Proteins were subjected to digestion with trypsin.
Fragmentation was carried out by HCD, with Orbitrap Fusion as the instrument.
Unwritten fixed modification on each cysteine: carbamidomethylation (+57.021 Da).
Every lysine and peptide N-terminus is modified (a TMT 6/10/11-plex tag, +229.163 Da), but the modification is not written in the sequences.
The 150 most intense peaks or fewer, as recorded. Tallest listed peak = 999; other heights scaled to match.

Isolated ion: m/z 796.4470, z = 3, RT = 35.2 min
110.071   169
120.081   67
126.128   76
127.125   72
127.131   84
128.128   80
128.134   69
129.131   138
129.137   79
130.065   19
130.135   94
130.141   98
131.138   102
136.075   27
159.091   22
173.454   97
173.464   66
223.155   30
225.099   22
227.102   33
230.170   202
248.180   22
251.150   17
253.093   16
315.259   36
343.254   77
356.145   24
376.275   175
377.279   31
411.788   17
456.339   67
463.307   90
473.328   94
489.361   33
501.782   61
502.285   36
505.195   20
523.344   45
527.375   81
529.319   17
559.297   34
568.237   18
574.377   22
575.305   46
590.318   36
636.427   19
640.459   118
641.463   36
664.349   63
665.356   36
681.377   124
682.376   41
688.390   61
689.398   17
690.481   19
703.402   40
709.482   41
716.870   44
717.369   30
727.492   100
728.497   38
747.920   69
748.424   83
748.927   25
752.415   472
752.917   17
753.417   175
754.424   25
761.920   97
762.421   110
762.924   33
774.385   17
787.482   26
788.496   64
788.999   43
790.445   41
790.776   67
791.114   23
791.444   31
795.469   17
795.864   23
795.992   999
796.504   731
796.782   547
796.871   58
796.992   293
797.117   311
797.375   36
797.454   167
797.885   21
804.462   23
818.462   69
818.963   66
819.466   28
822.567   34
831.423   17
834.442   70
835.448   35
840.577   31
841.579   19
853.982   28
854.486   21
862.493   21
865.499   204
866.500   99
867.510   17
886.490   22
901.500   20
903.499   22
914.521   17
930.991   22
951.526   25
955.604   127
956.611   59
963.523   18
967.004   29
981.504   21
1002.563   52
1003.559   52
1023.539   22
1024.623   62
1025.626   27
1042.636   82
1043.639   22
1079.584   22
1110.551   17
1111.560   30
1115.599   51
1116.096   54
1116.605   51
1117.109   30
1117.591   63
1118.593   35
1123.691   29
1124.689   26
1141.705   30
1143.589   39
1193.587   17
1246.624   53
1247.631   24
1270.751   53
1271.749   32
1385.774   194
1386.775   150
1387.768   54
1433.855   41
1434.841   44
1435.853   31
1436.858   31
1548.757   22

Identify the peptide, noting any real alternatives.
* LIALSIDSVEDHLAW[+31.9898]SK (0.90)

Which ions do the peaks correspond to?
376.275 y1, 463.307 y2, 681.377 y3, 752.415 y4, 865.499 y5, 1002.563 y6, 501.782 y6^2, 1117.591 y7, 559.297 y7^2, 1246.624 y8, 716.870 y10^2, 774.385 y11^2, 930.991 y14^2, 343.254 b1, 456.339 b2, 527.375 b3, 640.459 b4, 727.492 b5, 840.577 b6, 955.604 b7, 1042.636 b8, 1141.705 b9, 1270.751 b10, 1385.774 b11, 761.920 b12^2, 818.462 b13^2, 853.982 b14^2, 223.155 y2-18^2, 664.349 y3-17, 709.482 b5-18, 822.567 b6-18, 1024.623 b8-18, 1123.691 b9-18, 315.259 a1, 790.445 p-18^3, 790.776 p-17^3, 225.099 int DH-28, 251.150 int HL, 253.093 int DH, 110.071 imm. H, 159.091 imm. W, 230.170 intact tag, 126.128 reporter ion, 127.125 reporter ion, 127.131 reporter ion, 128.128 reporter ion, 128.134 reporter ion, 129.131 reporter ion, 129.137 reporter ion, 130.135 reporter ion, 130.141 reporter ion, 131.138 reporter ion, 377.279 y1 13C, 502.285 y6^2 13C, 641.463 b4 13C, 665.356 y3-17 13C, 682.376 y3 13C, 717.369 y10^2 13C, 728.497 b5 13C, 753.417 y4 13C, 754.424 y4 13C2, 762.421 b12^2 13C, 762.924 b12^2 13C2, 791.114 p-17^3 13C, 791.444 p-17^3 13C2, 818.963 b13^2 13C, 819.466 b13^2 13C2, 841.579 b6 13C, 854.486 b14^2 13C, 866.500 y5 13C, 867.510 y5 13C2, 956.611 b7 13C, 1003.559 y6 13C, 1025.626 b8-18 13C, 1043.639 b8 13C, 1118.593 y7 13C, 1124.689 b9-18 13C, 1247.631 y8 13C, 1271.749 b10 13C, 1386.775 b11 13C, 1387.768 b11 13C2

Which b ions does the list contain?
b1, b2, b3, b4, b5, b6, b7, b8, b9, b10, b11, b12, b13 and b14.

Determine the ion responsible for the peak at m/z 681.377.
The peak at m/z 681.377 is the ion y3, which here means the last 3 residues (WSK), charge 1+.